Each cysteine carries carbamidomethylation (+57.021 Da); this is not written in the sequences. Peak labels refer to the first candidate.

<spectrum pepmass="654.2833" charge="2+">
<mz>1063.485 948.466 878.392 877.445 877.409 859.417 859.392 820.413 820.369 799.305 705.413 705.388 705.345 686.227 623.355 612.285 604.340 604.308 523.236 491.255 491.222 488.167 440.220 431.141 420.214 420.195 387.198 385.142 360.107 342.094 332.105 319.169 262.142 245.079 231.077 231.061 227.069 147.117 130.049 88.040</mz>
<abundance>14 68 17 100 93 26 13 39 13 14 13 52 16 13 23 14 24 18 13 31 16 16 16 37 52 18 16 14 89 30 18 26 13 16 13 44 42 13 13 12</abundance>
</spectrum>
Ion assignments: 147.117 = y1 +K, 262.142 = y2 +D, 319.169 = y3 +G, 420.214 = y4 +T, 491.255 = y5 +A, 604.340 = y6 +L, 705.388 = y7 +T, 820.413 = y8 +D, 877.409 = y9 +G, 948.466 = y10 +A, 1063.485 = y11 +D, 130.049 = b1 +[Acetyl]-S, 245.079 = b2 +D, 360.107 = b3 +D, 431.141 = b4 +A, 488.167 = b5 +G, 859.417 = y9-H2O, 523.236 = y11-H2O²⁺, 227.069 = b2-H2O, 342.094 = b3-H2O, 686.227 = b7-H2O, 799.305 = b8-H2O, 332.105 = a3, 231.061 = int DD, 88.040 = imm. D
Candidate peptides: {"[Acetyl]-SDDAGDTLATGDK": "99%"}
Mods: acetylation on the N-terminus
Calculated monoisotopic mass: 1306.5525 Da
Precursor error: -0.3 ppm
Matched intensity: 72%
Cleavages seen: 12 of 12
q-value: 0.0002
Taxon: Homo sapiens
Order not fixed by the main ion series: none

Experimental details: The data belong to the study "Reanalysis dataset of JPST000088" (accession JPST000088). Sampled organism(s): Homo sapiens. Proteolysis was carried out with trypsin. Note that the instrument was TripleTOF 5600.